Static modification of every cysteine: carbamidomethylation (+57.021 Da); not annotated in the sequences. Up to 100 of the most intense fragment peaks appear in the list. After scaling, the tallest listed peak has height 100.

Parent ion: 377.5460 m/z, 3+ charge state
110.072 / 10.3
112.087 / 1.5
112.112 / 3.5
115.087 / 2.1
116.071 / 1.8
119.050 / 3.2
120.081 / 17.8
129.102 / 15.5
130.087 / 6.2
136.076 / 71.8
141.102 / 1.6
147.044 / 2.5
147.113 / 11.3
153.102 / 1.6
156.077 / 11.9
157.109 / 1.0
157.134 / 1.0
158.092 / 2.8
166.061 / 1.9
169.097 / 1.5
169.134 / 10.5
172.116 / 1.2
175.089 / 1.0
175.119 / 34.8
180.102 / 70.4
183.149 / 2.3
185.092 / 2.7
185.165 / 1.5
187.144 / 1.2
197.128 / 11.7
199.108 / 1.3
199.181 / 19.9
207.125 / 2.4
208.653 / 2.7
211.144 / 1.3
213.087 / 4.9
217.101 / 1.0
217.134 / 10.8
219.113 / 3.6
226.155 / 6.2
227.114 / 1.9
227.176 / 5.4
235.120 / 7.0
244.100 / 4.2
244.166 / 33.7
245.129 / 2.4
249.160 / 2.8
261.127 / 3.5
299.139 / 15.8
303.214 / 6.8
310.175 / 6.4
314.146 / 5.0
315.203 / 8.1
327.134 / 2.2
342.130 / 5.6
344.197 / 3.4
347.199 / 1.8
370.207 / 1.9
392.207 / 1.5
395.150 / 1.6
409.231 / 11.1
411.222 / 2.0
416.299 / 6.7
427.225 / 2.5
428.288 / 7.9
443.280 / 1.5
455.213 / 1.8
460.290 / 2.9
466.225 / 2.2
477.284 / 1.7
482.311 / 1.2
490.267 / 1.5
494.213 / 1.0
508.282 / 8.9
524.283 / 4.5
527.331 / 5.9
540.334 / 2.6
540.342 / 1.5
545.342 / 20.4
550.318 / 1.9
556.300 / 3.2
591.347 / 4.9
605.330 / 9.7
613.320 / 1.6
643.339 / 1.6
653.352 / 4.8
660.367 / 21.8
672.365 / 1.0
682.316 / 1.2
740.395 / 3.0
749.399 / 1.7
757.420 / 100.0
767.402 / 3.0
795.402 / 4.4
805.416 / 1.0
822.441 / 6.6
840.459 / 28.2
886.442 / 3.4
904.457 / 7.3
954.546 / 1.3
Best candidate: ILM[Oxidation]PDEIKR
Certainty: firm
Competing matches: nothing close
Modified residues: oxidation on M3
Molecular formula: C49H87N13O15S
Theoretical neutral mass: 1129.6165 Da
Precursor mass error: -0.3 ppm
Backbone bonds with an ion: 7 of 8
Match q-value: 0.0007
Measured neutral mass: 1129.616 Da
Stretches of unproven order: none
What each peak is:
112.087,immonium R-NH3
157.109,y1-H2O
158.092,y1-NH3
175.119,y1
199.181,a2
208.653,y3^2
227.176,b2
303.214,y2
342.130,PDE internal
370.207,y6-H2O^2
416.299,y3
455.213,PDEI internal
527.331,y4-H2O
545.342,y4
643.339,y5-NH3
660.367,y5
740.395,y6-NH3
757.420,y6
840.459,y7-CH4SO
886.442,y7-H2O
904.457,y7

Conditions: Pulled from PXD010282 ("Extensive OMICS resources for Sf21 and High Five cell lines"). Species listed for the study: Spodoptera frugiperda and Trichoplusia ni. Sample details: strain: Sf21; material: cells; extract: tryptic peptides, high pH reversed-phase prefractionated; method: MaxQuant Andromeda peak list, HCD FTMS. The proteins were cleaved with trypsin. Charge deconvolution was applied to those fragments whose charge was readable.